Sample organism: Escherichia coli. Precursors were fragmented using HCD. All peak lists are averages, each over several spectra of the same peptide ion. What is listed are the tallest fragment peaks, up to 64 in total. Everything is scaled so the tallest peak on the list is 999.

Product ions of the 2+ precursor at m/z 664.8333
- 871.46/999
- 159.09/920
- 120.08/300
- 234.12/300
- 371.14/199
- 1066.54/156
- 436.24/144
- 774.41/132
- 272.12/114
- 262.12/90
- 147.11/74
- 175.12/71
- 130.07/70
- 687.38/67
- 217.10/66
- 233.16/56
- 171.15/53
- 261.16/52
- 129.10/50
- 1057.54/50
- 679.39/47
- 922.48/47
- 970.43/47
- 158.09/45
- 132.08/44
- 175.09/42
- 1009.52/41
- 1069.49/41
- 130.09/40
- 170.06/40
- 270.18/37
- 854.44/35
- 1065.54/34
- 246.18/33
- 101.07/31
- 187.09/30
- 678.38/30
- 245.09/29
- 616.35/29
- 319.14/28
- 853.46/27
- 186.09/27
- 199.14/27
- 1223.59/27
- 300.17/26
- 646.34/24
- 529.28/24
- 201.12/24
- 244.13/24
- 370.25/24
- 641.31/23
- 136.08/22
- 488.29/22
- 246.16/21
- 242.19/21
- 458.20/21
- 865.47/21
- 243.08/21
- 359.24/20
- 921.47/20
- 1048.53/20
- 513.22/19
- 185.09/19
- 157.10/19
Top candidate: (+43.01)-DIWPSAQEIAR
Conf.: near certain
Could also be: none
Explained intensity: 56%
Bond coverage: 9 of 10
From protein: Aconitate hydratase A (acnA, P25516)
Taxon: Escherichia coli
Ions assigned: imm Q 101.07; internal PS-CO 157.10; y1-NH3 158.09; imm W 159.09; y1 175.12; internal PS 185.09; a2 244.13; y2 246.16; b2 272.12; internal IW 300.17; y3 359.24; y8++ 436.24; b3 458.20; y4 488.29; internal PSAQE 513.22; y9++ 529.28; y5 616.35; y6 687.38; y7 774.41; y8-H2O 853.46; y8-NH3 854.44; y8 871.46; b8 970.43; y9 1057.54